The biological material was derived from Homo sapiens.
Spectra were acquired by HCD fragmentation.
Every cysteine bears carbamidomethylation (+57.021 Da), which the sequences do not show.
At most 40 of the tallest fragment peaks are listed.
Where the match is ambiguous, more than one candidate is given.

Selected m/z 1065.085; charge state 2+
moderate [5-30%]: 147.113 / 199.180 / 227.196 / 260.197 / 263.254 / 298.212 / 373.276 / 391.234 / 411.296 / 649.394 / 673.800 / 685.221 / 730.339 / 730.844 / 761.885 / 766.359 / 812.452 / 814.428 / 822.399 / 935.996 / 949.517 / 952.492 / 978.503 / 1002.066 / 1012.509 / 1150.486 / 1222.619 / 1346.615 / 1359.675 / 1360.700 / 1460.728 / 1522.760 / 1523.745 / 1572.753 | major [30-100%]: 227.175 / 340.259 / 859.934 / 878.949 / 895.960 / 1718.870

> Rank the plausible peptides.
LLLAPVYHCLHYFELLK
Reliability: 0.99

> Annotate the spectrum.
y1+ 147.113
a2+ 199.180
b2+ 227.175
y2+ 260.197
int(LLA) 298.212
b3+ 340.259
y3+ 373.276
b4+ 411.296
y5+ 649.394
y11++ 761.885
y6+ 812.452
b13++ 814.428
y13++ 859.934
b14++ 878.949
y7+ 949.517
y9+ 1222.619
y10+ 1359.675
y11+ 1522.760
y13+ 1718.870

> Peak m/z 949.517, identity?
What appears at m/z 949.517 is y7+, namely the last 7 residues (HYFELLK), charge 1+.